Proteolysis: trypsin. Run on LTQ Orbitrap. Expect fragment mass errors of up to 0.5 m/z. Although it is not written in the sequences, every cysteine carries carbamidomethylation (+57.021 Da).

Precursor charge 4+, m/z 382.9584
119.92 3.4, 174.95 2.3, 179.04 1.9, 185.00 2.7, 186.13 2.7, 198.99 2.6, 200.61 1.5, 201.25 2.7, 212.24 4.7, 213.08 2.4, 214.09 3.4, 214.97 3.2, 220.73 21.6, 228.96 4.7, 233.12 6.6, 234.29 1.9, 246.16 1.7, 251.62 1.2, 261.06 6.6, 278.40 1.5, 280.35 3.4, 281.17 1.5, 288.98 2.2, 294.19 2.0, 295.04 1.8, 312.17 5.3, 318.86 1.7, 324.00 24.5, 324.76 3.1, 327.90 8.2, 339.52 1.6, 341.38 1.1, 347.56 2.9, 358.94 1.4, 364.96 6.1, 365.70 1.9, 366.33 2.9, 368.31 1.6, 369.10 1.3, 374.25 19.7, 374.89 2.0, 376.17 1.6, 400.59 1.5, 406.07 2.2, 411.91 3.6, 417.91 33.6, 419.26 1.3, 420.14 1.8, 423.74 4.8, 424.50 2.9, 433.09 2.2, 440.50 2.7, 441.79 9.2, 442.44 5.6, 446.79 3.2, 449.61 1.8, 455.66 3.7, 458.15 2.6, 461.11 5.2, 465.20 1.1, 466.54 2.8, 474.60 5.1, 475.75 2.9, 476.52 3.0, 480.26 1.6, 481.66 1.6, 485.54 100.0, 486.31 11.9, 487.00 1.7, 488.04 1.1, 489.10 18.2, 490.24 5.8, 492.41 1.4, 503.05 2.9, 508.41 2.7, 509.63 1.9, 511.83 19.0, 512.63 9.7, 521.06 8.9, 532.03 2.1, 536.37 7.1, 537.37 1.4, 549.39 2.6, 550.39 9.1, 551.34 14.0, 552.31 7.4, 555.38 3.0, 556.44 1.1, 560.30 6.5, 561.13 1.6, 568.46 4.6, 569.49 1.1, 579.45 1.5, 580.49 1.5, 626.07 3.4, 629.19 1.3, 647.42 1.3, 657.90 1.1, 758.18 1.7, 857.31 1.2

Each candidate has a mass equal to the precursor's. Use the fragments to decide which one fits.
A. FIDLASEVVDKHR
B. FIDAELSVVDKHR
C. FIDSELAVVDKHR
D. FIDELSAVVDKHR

The answer is A, FIDLASEVVDKHR. Number of matched b and y ions: 22 for A, 16 for B, 13 for C and 14 for D.

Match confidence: 0.99
Assigned peaks:
ion	m/z
y8²⁺	485.54
y11-H2O³⁺ or y11-NH3³⁺	417.91
y8³⁺ or b6²⁺	324.00
y3²⁺	220.73
y9-H2O²⁺	511.83
b4	489.10
y7²⁺	441.79
y9²⁺	521.06
y5²⁺	327.90
b2	261.06
a2	233.12
b5	560.30
b4 13C	490.24
y2	312.17
y4	555.38
y1	174.95
b5 13C	561.13
y4 13C	556.44